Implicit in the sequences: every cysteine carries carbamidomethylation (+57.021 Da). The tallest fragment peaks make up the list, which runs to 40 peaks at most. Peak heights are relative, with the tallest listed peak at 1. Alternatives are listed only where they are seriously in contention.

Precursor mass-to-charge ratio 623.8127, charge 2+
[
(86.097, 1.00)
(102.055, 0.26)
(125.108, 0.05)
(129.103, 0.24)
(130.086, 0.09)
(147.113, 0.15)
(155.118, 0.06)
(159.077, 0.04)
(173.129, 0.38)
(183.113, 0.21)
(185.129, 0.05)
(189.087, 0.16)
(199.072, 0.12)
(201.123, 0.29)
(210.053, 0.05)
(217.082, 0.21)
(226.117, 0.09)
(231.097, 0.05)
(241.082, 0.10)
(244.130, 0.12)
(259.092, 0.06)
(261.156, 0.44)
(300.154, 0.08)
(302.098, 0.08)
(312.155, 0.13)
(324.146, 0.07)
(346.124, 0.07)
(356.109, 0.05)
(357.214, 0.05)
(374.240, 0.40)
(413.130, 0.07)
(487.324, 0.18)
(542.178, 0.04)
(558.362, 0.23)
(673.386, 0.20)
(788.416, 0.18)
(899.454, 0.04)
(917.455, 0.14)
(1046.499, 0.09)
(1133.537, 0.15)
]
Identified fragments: 147.113 -> y1 +K; 261.156 -> y2 +N; 374.240 -> y3 +L; 487.324 -> y4 +I; 558.362 -> y5 +A; 673.386 -> y6 +N[+0.9840]; 788.416 -> y7 +D; 917.455 -> y8 +E; 1046.499 -> y9 +E; 1133.537 -> y10 +S; 201.123 -> b2 +LS; 129.103 -> y1-H2O; 130.086 -> y1-NH3; 244.130 -> y2-NH3; 357.214 -> y3-NH3; 899.454 -> y8-H2O; 183.113 -> b2-H2O; 312.155 -> b3-H2O; 173.129 -> a2; 185.129 -> int. AI; 189.087 -> int. SE-CO; 199.072 -> int. SE-H2O; 217.082 -> int. SE; 231.097 -> int. EE-CO; 241.082 -> int. EE-H2O; 259.092 -> int. EE; 300.154 -> int. N[+0.9840]AI; 302.098 -> int. DN[+0.9840]A; 346.124 -> int. SEE; 86.097 -> immonium L/I; 102.055 -> immonium E
Call: LSEEDN[+0.9840]AILNK, probability 99%
PTMs: deamidation on N6 | Chemical formula: C52H87N13O22 | Calculated mass: 1245.6089 Da | Protein: Small ribosomal subunit protein eS8 (rps-8, P48156) | Location: 129-139

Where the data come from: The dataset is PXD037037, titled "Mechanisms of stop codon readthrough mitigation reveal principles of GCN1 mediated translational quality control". The study covers Caenorhabditis elegans and Homo sapiens. The protease used was trypsin. Mass spectrometer Q Exactive HF, fragmentation HCD.